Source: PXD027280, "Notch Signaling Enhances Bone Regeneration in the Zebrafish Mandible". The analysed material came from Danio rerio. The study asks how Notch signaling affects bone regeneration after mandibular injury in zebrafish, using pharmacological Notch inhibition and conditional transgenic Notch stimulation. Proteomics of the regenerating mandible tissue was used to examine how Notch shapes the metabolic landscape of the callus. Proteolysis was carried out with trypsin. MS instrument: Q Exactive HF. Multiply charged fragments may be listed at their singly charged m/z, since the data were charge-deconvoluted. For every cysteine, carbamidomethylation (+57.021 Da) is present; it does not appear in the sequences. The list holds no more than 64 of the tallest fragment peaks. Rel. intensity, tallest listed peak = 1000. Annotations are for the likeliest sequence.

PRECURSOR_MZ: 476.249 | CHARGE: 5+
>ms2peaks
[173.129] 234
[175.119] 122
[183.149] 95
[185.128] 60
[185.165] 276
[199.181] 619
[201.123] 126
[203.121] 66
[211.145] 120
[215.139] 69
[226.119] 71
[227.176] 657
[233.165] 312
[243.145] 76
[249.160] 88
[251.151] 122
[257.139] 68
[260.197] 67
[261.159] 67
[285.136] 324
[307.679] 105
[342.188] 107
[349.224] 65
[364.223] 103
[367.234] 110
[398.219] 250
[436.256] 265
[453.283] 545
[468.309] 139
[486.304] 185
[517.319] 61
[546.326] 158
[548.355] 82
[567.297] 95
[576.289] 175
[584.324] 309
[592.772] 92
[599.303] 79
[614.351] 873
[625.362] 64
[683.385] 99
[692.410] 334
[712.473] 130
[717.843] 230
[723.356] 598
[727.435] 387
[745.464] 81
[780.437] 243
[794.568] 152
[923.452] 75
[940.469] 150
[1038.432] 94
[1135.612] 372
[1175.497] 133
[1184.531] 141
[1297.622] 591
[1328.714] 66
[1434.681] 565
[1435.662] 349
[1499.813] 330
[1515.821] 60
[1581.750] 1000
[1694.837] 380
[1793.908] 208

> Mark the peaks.
226.119  b2-NH3
243.145  b2
260.197  y2
398.219  int IFH
436.256  b4-NH3
453.283  b4
546.326  y5
567.297  b5-NH3
584.324  b5
592.772  y10 2+
683.385  b6
717.843  y12 2+
780.437  y7
923.452  y8-NH3
940.469  y8
1184.531  y10
1297.622  y11
1434.681  y12
1581.750  y13
1694.837  b14
1793.908  y15

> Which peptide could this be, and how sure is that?
1. NKPLMVIFHLEDCPHSQALK (prob. 99%)

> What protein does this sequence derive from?
Anterior gradient protein 2 homolog (agr2, Q5RZ65), residues 64 to 83.

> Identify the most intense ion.
m/z 1581.750 is assigned as y13, that is, the last 13 residues (FHLEDCPHSQALK), charge 1+.

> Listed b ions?
b2, b4, b5, b6 and b14.